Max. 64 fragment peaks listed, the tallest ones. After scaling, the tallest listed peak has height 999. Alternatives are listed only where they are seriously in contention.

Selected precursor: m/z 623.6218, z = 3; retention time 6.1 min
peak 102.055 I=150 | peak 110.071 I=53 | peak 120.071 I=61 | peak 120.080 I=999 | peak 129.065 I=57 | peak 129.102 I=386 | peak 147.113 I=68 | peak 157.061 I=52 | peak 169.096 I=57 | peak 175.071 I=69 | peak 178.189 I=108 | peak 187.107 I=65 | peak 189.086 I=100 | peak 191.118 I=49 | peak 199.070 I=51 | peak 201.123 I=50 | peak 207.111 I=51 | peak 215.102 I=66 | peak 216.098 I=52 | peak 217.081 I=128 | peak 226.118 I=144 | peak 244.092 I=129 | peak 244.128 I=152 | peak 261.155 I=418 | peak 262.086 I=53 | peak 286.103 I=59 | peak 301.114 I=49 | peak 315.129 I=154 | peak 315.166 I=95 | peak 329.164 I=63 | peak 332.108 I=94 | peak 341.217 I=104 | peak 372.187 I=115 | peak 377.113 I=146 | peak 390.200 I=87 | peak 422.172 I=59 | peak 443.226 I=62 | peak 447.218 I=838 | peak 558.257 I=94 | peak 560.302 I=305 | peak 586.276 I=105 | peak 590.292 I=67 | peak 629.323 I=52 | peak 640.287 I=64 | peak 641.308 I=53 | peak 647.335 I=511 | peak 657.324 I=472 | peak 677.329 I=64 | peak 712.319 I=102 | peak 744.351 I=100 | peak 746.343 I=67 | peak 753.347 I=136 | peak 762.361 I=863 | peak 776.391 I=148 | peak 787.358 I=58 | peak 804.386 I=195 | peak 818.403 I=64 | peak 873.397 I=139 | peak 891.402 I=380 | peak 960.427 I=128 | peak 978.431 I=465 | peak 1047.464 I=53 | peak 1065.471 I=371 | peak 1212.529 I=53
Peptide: VDKNEAFSSEDSLGENK
How sure: very strong, 99%
Modifications: none
Error: +0.0 ppm
Cleavages seen: 13 of 16
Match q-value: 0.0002
Observed mass: 1867.844 Da
Peak labels:
ion	m/z
y1	147.113
y2	261.155
y3	390.200
y4	447.218
y5	560.302
y6	647.335
y7	762.361
y8	891.402
y9	978.431
y10	1065.471
y11	1212.529
b2	215.102
b5	586.276
b6	657.324
b6++	329.164
b7	804.386
y1-H2O	129.102
y2-NH3	244.128
y3-H2O	372.187
y6-H2O	629.323
y6-H2O++	315.166
y7-H2O	744.351
y10-H2O	1047.464
b6-NH3	640.287
b7-NH3	787.358
b8-H2O	873.397
b9-H2O	960.427
a2	187.107
a7	776.391
SS-H2O internal	157.061
SS internal	175.071
SE-CO internal	189.086
SE-H2O internal	199.070
SL internal	201.123
NE-CO internal	216.098
SE internal	217.081
NE internal	244.092
GEN internal	301.114
NEA internal	315.129
SED internal	332.108
KNEA internal	443.226
Imm-E	102.055
Imm-F	120.080

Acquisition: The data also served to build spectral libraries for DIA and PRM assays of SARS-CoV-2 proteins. For digestion, trypsin was used. Which instrument? Orbitrap Fusion Lumos.